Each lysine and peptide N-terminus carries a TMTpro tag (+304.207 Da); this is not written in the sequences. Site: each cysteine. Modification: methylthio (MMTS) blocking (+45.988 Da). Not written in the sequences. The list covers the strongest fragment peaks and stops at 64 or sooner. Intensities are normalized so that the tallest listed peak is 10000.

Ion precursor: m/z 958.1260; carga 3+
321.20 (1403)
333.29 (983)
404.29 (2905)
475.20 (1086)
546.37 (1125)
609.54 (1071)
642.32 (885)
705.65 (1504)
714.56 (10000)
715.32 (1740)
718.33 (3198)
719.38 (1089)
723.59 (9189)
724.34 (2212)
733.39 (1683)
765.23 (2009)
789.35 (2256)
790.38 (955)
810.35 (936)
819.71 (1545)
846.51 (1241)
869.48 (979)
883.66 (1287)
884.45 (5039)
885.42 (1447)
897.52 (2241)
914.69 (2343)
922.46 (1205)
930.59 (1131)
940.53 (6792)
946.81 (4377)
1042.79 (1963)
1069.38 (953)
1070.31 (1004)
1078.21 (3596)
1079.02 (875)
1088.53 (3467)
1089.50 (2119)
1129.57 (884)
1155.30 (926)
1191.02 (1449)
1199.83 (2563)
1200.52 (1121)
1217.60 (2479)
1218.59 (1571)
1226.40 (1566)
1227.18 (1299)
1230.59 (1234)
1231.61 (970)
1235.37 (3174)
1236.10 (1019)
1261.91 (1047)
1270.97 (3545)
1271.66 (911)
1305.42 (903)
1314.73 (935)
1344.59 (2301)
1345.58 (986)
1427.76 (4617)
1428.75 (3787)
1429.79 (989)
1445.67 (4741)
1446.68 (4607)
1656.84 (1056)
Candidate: NEGQLN[Ammonia-loss]GETNTPIEGNQAGDAAASAR [65%] or NEGQLNGETN[Ammonia-loss]TPIEGNQAGDAAASAR [5%]
The doubt is over which residue is modified.
Precursor neutral mass: 2871.356 Da
Peak annotations for the leading candidate: 333.29 is y3, 404.29 is y4, 475.20 is y5, 546.37 is y6, 718.33 is y8, 789.35 is y9, 1088.53 is y12, 1217.60 is y13, 609.54 is y13²⁺, 1427.76 is y15, 714.56 is y15²⁺, 765.23 is y16²⁺, 733.39 is b4, 846.51 is b5, 1129.57 is b8, 1230.59 is b9, 1344.59 is b10, 1445.67 is b11, 723.59 is b11²⁺, 1042.79 is b17²⁺, 1078.21 is b18²⁺, 1199.83 is b21²⁺, 1235.37 is b22²⁺, 1270.97 is b23²⁺, 1200.52 is y13-NH3, 719.38 is y8 M+1, 790.38 is y9 M+1, 1089.50 is y12 M+1, 1218.59 is y13 M+1, 1231.61 is b9 M+1, 1345.58 is b10 M+1, 1428.75 is y15 M+1, 1446.68 is b11 M+1

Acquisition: Sample origin: Homo sapiens. Sample conditions: strain: neuroblastoma cell line expressing inducible ALK-BirA*; material: cells; extract: streptavidin pull-down of biotinylated proteins. Digest: trypsin. Which instrument and fragmentation? Orbitrap Fusion Lumos and CID. Fragment tolerance: 0.5 m/z.